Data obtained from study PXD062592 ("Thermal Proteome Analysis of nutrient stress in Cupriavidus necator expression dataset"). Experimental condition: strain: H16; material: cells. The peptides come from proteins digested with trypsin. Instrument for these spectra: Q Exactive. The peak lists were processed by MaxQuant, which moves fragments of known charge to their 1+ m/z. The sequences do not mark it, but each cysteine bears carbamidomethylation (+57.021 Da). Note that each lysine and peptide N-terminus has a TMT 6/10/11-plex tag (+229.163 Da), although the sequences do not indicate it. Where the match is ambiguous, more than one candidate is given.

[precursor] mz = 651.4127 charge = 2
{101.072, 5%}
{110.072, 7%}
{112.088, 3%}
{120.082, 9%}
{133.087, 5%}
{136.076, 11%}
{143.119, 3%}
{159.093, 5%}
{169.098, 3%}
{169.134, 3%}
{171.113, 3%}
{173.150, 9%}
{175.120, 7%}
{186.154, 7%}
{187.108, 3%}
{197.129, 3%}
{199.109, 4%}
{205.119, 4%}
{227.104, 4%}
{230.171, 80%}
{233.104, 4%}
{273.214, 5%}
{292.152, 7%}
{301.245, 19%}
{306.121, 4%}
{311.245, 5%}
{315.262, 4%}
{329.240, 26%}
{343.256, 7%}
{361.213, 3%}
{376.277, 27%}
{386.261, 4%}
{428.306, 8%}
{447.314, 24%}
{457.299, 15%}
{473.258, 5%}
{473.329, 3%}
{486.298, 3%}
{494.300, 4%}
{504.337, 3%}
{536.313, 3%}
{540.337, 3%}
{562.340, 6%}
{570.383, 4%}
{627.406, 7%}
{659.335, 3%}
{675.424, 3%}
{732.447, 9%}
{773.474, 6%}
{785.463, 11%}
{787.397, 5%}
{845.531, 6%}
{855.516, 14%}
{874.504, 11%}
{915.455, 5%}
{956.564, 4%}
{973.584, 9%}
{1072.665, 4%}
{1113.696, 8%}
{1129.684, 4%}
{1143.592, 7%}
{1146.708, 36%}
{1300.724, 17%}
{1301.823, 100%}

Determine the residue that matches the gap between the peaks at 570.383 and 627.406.
The distance between the peaks is 57.023, which fits the residue mass of glycine (G), 57.021.

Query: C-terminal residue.
K = lysine.

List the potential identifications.
VQLGIDAK 0.99

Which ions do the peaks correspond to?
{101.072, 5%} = Imm-Q
{110.072, 7%} = n/a
{112.088, 3%} = n/a
{120.082, 9%} = n/a
{133.087, 5%} = n/a
{136.076, 11%} = n/a
{143.119, 3%} = n/a
{159.093, 5%} = n/a
{169.098, 3%} = n/a
{169.134, 3%} = n/a
{171.113, 3%} = n/a
{173.150, 9%} = n/a
{175.120, 7%} = n/a
{186.154, 7%} = n/a
{187.108, 3%} = n/a
{197.129, 3%} = n/a
{199.109, 4%} = n/a
{205.119, 4%} = n/a
{227.104, 4%} = n/a
{230.171, 80%} = intact tag
{233.104, 4%} = n/a
{273.214, 5%} = n/a
{292.152, 7%} = n/a
{301.245, 19%} = a1
{306.121, 4%} = n/a
{311.245, 5%} = n/a
{315.262, 4%} = n/a
{329.240, 26%} = b1
{343.256, 7%} = n/a
{361.213, 3%} = n/a
{376.277, 27%} = y1
{386.261, 4%} = n/a
{428.306, 8%} = n/a
{447.314, 24%} = y2
{457.299, 15%} = b2
{473.258, 5%} = n/a
{473.329, 3%} = n/a
{486.298, 3%} = n/a
{494.300, 4%} = n/a
{504.337, 3%} = n/a
{536.313, 3%} = n/a
{540.337, 3%} = n/a
{562.340, 6%} = y3
{570.383, 4%} = b3
{627.406, 7%} = b4
{659.335, 3%} = n/a
{675.424, 3%} = y4
{732.447, 9%} = y5
{773.474, 6%} = n/a
{785.463, 11%} = n/a
{787.397, 5%} = n/a
{845.531, 6%} = y6
{855.516, 14%} = b6
{874.504, 11%} = n/a
{915.455, 5%} = n/a
{956.564, 4%} = y7-NH3
{973.584, 9%} = y7
{1072.665, 4%} = n/a
{1113.696, 8%} = n/a
{1129.684, 4%} = n/a
{1143.592, 7%} = n/a
{1146.708, 36%} = n/a
{1300.724, 17%} = n/a
{1301.823, 100%} = parent

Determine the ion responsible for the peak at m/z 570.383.
The annotation at m/z 570.383 is b3, which stands for the first 3 residues (VQL), charge 1+.

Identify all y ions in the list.
y1, y2, y3, y4, y5, y6 and y7.

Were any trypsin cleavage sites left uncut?
No missed cleavages.